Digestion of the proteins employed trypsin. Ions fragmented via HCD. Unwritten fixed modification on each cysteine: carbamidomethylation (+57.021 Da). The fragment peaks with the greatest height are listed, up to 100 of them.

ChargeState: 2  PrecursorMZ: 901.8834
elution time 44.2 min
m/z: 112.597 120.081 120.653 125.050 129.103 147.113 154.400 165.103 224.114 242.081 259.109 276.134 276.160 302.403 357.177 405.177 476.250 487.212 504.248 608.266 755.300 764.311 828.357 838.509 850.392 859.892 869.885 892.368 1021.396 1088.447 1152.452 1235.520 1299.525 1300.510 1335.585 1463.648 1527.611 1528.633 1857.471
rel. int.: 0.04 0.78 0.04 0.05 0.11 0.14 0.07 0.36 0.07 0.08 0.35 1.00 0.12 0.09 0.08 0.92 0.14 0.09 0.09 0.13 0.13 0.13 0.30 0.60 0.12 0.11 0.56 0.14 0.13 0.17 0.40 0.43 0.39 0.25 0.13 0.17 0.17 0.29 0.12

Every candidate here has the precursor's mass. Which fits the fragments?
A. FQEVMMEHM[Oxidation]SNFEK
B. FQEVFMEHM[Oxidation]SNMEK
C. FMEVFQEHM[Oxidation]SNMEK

B (FQEVFMEHM[Oxidation]SNMEK). Looking at matched b and y ions, we get 9 for A, 14 for B and 9 for C.

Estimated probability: 0.90
Also possible: FQEVFMEHMSNM[Oxidation]EK 0.05
Peak labels (top candidate):
147.113,y1 +K
276.160,y2 +E
608.266,y5 +SNM
755.300,y6 +M[Oxidation]
892.368,y7 +H
1021.396,y8 +E
1152.452,y9 +M
1299.525,y10 +F
828.357,y13^2 +QEV
276.134,b2 +FQ
405.177,b3 +E
504.248,b4 +V
1527.611,b12
764.311,b12^2
129.103,y1-H2O
1088.447,y9-CH4SO
1235.520,y10-CH4SO
259.109,b2-NH3
487.212,b4-NH3
476.250,a4
869.885,parent-CH4SO^2
357.177,internal-QEV
120.081,immonium F